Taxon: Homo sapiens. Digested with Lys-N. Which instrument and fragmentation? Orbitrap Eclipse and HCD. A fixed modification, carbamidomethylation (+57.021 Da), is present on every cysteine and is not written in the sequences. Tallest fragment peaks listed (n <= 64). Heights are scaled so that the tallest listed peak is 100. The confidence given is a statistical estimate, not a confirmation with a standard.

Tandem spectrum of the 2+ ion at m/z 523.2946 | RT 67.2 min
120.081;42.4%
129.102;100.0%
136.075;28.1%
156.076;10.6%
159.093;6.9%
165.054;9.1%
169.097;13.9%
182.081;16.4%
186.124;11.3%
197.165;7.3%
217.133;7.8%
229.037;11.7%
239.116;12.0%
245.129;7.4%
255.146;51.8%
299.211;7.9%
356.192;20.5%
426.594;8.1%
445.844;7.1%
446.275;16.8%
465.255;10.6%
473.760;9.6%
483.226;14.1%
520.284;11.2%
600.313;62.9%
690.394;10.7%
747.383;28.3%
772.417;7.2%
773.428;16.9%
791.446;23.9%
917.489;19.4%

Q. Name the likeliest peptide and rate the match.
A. KGLFPFTHV
Estimated confidence: high

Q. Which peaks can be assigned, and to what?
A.
- y2, 255.146
- y3, 356.192
- y5, 600.313
- y6, 747.383
- y8, 917.489
- b2, 186.124
- b3, 299.211
- b4, 446.275
- b6, 690.394
- b7, 791.446
- b2-NH3, 169.097
- b7-H2O, 773.428
- int FP-CO, 217.133
- int TH, 239.116
- int FP, 245.129
- imm. F, 120.081

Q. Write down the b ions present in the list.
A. b2, b3, b4, b6 and b7.